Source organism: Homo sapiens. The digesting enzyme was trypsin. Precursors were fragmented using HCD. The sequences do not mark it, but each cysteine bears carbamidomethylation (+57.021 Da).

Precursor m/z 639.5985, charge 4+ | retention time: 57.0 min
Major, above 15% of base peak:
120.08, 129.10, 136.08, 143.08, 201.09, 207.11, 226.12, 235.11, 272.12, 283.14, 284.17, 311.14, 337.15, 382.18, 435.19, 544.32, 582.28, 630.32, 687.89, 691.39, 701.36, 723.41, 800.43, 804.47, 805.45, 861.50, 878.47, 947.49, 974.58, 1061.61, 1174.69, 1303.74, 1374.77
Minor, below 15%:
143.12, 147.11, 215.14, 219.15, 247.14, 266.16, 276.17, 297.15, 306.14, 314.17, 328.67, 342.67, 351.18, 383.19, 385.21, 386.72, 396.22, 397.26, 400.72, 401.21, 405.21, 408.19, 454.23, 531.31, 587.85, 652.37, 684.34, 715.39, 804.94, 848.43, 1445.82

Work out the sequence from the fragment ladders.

The precursor appears at m/z 639.5985 with charge 4+; its neutral mass is 2554.365 Da.

Take water plus a proton (19.018) as the start and read the y series from the C-terminus:
y1 147.11: +128.09 = K
y2 284.17: +137.06 = H
y3 397.26: +113.09 = L/I
y4 544.32: +147.06 = F
y5 691.39: +147.07 = F
y6 804.47: +113.08 = L/I
y7 861.50: +57.03 = G
y8 974.58: +113.08 = L/I
y9 1061.61: +87.03 = S
y10 1174.69: +113.08 = L/I
y11 1303.74: +129.05 = E
y12 1374.77: +71.03 = A
y13 1445.82: +71.05 = A
From the last y ion to the intact peptide (MH+): 1109.55 = a gap (residues unknown)

b ions: N-terminus first, starting mass one proton (1.007):
b2 276.17: +275.16 = possibly F + K (order not shown)
b3 405.21: +129.04 = E
b5 630.32: +225.11 = possibly P + Q (order not shown)
b6 701.36: +71.04 = A
b7 800.43: +99.07 = V
b8 947.49: +147.06 = F

From b 947.49, y 1445.82 and the neutral mass: 163.07 = Y

These singly charged ions give only part of the sequence: [275.16]E[225.11]AVFYAAELSLGLFFLHK. Leu and Ile weigh the same, so both are written L.

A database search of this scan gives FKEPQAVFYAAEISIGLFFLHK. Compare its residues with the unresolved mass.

275.16: FK, 275.163 by calculation
225.11: PQ, 225.111 by calculation
The whole peptide comes to 2554.362 Da, against 2554.365 measured.

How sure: 99%
Annotation:
ion	m/z
y_9	1061.61
y_7	861.50
F immonium	120.08
Y immonium	136.08
b_6	701.36
FY-CO internal	283.14
b_7	800.43
y_10	1174.69
y_8	974.58
y_2	284.17
y_5	691.39
AAE internal	272.12
y_4	544.32
y_13++	723.41
FY internal	311.14
y_1-H2O	129.10
y_12++	687.89
AE internal	201.09
FYA internal	382.18
YA internal	235.11
b_8	947.49
y_6	804.47
y_15++	878.47
AA internal	143.08
PQ internal	226.12
y_11	1303.74
YA-CO internal	207.11
YAAE internal	435.19
b_5	630.32
y_12	1374.77
b_3	405.21
y_3	397.26
PQA internal	297.15
y_2-H2O	266.16
y_10++	587.85
PQAV internal	396.22
b_2	276.17
b_6-NH3++	342.67
b_7++	400.72
YAA internal	306.14
y_14++	804.94
b_6++	351.18
y_11++	652.37
y_1	147.11
y_13	1445.82
AEI internal	314.17
AAEI internal	385.21
VF-CO internal	219.15
y_9++	531.31
VF internal	247.14